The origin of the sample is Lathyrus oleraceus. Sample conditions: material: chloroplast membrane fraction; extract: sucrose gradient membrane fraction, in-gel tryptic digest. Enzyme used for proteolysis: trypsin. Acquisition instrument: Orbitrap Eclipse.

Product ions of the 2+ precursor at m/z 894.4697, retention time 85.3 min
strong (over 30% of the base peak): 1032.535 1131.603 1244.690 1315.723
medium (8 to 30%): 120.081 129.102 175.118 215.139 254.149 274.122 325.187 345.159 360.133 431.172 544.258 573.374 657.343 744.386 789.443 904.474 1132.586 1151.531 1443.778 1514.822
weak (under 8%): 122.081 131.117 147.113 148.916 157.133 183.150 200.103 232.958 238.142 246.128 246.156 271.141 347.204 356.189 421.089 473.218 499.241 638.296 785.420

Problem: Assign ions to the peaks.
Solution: y1 +R 175.118, y2 +A 246.156, y3 +T 347.204, y5 +LL 573.374, y7 +SE 789.443, y8 +D 904.474, y9 +Q 1032.535, y10 +V 1131.603, y11 +I 1244.690, y12 +A 1315.723, y13 +Q 1443.778, y14 +A 1514.822, b2 +LC(+57.02) 274.122, b3 +A 345.159, b4 +Q 473.218, b5 +A 544.258, b6 +I 657.343, a2 246.128, internal AQ 200.103, internal LT 215.139, internal AQA 271.141, internal C(+57.02)AQ 360.133, internal C(+57.02)AQA 431.172

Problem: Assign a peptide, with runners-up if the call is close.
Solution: LC(+57.02)AQAIVQDSELLTAR, probability 99%

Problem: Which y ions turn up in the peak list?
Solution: y1, y2, y3, y5, y7, y8, y9, y10, y11, y12, y13 and y14.